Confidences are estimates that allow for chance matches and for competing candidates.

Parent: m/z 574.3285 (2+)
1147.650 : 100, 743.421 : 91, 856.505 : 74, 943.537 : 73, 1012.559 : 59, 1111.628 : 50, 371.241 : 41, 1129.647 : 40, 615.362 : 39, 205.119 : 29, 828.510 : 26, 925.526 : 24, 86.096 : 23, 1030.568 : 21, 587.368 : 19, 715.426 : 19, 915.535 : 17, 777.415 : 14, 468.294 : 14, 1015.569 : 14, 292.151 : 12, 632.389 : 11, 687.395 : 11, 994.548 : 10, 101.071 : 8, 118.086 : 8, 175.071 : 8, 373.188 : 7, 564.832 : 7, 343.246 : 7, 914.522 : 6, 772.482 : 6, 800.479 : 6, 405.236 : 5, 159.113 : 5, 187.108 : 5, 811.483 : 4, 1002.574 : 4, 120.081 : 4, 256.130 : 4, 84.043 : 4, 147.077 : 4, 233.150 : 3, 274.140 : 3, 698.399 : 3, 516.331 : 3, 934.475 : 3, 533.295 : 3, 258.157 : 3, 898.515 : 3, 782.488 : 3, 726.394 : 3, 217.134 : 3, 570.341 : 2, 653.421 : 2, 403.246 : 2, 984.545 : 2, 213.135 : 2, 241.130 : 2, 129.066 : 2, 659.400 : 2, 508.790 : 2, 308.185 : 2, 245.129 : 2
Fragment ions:
  118.09 y1
  205.12 y2
  292.15 y3
  405.24 y4
  533.30 y5
  777.42 y7
  258.16 b2
  371.24 b3
  468.29 b4
  615.36 b5
  308.19 b5++
  743.42 b6
  856.51 b7
  943.54 b8
  1030.57 b9
  187.11 y2-H2O
  274.14 y3-H2O
  241.13 b2-NH3
  726.39 b6-NH3
  925.53 b8-H2O
  1012.56 b9-H2O
  343.25 a3
  587.37 a5
  715.43 a6
  828.51 a7
  1002.57 a9
  1147.65 precursor
  147.08 internal SS-CO
  175.07 internal SS
  217.13 internal PF-CO
  245.13 internal PF
  373.19 internal PFQ
  86.10 imm(L/I)
  101.07 imm(Q)
  120.08 imm(F)
Suggested sequence: RTLPFQLSSV
Match probability: 99%
Modifications: none; Calculated mass: 1146.6397 Da; Mass error: +2.4 ppm; Bonds covered: 8 of 9; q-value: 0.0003; From protein: ATPase MORC2 (MORC2, Q9Y6X9); Location: 506-515; Measured neutral mass: 1146.642 Da
Probably co-isolated: RVFIGNLNTL/2 at m/z 573.84, with y2 233.15, b3 403.25, b4 516.33, b6 687.40, b7 800.48, b8 914.52, b9 1015.57

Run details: The sample was taken from Homo sapiens. Experimental condition: run type: fraction series; strain: SK-N-MC expressing HLA-A*02:01; material: cells; health: Ewing sarcoma; treatment: untreated; extract: HLA class I peptides (bb7.2 immunoprecipitation); fraction: 6. The spectra come from peptides that were not subjected to protease digestion. Data acquired on Orbitrap Fusion.